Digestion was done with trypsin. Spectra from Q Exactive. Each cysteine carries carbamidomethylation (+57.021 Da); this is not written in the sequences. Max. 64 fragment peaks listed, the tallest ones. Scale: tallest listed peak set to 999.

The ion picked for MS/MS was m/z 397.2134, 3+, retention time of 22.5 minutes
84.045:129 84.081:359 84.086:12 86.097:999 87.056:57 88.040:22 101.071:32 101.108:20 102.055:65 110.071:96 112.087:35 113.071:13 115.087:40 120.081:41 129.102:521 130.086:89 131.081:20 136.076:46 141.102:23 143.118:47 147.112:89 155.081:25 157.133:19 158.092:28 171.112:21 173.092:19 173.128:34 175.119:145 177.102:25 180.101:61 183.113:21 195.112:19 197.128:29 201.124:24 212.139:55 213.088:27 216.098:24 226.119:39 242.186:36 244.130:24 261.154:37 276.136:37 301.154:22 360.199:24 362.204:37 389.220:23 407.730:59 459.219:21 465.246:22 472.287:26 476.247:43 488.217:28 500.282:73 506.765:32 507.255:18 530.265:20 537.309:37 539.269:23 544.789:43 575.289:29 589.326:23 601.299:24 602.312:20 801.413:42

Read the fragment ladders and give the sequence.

The neutral mass of the precursor (m/z 397.2134, 3+) is 1188.618 Da.

y-ion ladder, read starting at the C-terminus, from H2O plus a proton (19.018):
y1 147.112: +128.094 = K
y2 261.154: +114.042 = N
y3 362.204: +101.050 = T
y4 476.247: +114.043 = N
y5 589.326: +113.079 = L/I
y7 801.413: +212.087 = a mass that would fit D + P
Subtract the last y ion from the whole peptide (MH+): 388.21 = residues left unassigned

Stepping through the b ions from the N-terminus, beginning from a proton (1.007):
b2 242.186: +241.179 = a mass that would fit K + L/I
b3 389.220: +147.034 = M(+15.99)
b5 601.299: +212.079 = a mass that would fit D + P

These singly charged ions give only part of the sequence: <gap 241.179>M(ox)<gap 212.079>LNTNK. Leu and Ile weigh the same, so both are written L.

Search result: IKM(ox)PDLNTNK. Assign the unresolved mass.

Gap 241.179 -> IK (241.179)
Gap 212.079 -> PD (212.080)
Its calculated mass is 1188.617 Da, and the precursor gives 1188.618.

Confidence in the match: secure, 99%
Peak identities:
86.097	imm L/I
129.102	y1-H2O
84.081	imm K-NH3
147.112	y1
130.086	y1-NH3
87.056	imm N
476.247	y4
801.413	y7
362.204	y3
261.154	y2
242.186	b2
488.217	int KM(ox)PD
244.130	y2-NH3
601.299	b5
589.326	y5
389.220	b3
88.040	imm D
465.246	b8 2+
301.154	b5 2+
459.219	y4-NH3
530.265	y9-NH3 2+
101.108	imm K
131.081	y2 2+
173.092	y3-NH3 2+
195.112	b3 2+